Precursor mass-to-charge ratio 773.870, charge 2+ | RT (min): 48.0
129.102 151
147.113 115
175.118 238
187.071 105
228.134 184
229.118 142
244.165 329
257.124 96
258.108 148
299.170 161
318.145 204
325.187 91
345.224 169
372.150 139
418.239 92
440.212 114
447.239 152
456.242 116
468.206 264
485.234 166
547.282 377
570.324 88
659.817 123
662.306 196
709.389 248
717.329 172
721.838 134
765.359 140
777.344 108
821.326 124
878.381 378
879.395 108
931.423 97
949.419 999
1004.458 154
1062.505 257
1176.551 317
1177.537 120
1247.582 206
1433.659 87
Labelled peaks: 129.102 y1-18, 147.113 y1, 187.071 N(deam)A internal, 228.134 NI internal, 229.118 b2, 257.124 AAN internal, 258.108 N(deam)AA internal, 299.170 ANI internal, 372.150 N(deam)AAN internal, 418.239 y3, 468.206 b5-17, 485.234 b5, 547.282 y4, 659.817 y12^2+, 662.306 y5, 717.329 y13^2+, 765.359 precursor-17^2+, 777.344 y6, 878.381 y7, 931.423 y8-18, 949.419 y8, 1062.505 y9, 1176.551 y10, 1247.582 y11, 1433.659 y13
Top hit: IN(deam)AANIATDDERDK (prob. 0.95)
Modifications: deamidation on N2 | Theoretical neutral mass: 1545.7271 Da | Intensity explained: 69% | Bond coverage: 12 of 13 | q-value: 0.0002 | Taxon: Mus musculus | Precursor neutral mass: 1545.725 Da | Order taken from the database: R12-D13

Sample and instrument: The sample material stems from Mus musculus. Sample conditions: genotype: wild type. The digest was prepared with trypsin. Mass spectrometer Q Exactive Plus, fragmentation HCD.